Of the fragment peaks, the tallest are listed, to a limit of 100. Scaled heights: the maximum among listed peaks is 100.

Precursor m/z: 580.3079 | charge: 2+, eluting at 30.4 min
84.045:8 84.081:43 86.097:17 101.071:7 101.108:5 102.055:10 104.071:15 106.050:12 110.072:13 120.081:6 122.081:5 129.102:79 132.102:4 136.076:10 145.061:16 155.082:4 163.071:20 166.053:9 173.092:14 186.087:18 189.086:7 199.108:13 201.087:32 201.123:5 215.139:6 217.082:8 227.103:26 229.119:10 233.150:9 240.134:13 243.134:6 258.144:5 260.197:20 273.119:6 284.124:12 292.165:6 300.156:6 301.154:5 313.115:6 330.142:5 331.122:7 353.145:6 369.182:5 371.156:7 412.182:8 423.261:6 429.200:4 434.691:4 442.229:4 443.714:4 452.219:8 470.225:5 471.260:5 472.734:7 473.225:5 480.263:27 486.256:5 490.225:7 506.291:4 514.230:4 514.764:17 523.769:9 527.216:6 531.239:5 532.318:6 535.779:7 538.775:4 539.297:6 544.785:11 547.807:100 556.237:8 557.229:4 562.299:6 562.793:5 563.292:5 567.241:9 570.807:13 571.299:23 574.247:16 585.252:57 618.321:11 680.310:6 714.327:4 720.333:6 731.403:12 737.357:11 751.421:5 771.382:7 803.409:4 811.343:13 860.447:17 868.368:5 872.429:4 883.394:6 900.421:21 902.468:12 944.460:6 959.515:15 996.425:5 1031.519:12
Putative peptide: KEVENHYKL
Confidence: almost certain, 99%
Next best: none close
Mods: none
Molecular formula: C52H82N14O16
Theoretical neutral mass: 1158.6033 Da
Backbone bonds with an ion: 7 of 8
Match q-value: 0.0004
Protein: Histone PARylation factor 1 (HPF1, Q9NWY4)
Precursor neutral mass: 1158.601 Da
Order taken from the database: N5-H6
Ions assigned: imm(K-NH3) (84.081); precursor-H2O++ (571.299); b7 (900.421); y2 (260.197); imm(L/I) (86.097); b8++ (514.764); imm(H) (110.072); b2-H2O (240.134); y7 (902.468); y8 (1031.519); b6 (737.357); imm(E) (102.055); imm(Y) (136.076); imm(E-H2O) (84.045); b7-NH3 (883.394); b6-NH3 (720.333); y3 (423.261); b6++ (369.182); a1 (101.108); b4 (486.256); b2 (258.144); a7 (872.429); y6 (803.409); y1 (132.102)
Apparently also in the isolation window: PEGSVDPEGQGS, charge 2, m/z 579.75; its peaks: y1 (106.050); y2 (163.071); b2 (227.103); b3 (284.124); b4 (371.156); b5 (470.225); y6 (574.247); b6 (585.252); b8 (811.343); b9 (868.368); b10 (996.425)

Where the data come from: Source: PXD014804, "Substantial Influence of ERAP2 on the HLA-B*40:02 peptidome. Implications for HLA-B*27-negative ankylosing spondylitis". Sample organism: Homo sapiens. The sample: strain: HMy2.C1R transfected with HLA-B*40:02; material: B lymphoblastoid cells; extract: HLA class I-bound peptides (W6/32 immunoaffinity, acid elution). Which protease was used? None; the peptides were measured undigested. Fragmentation: HCD; instrument: Q Exactive.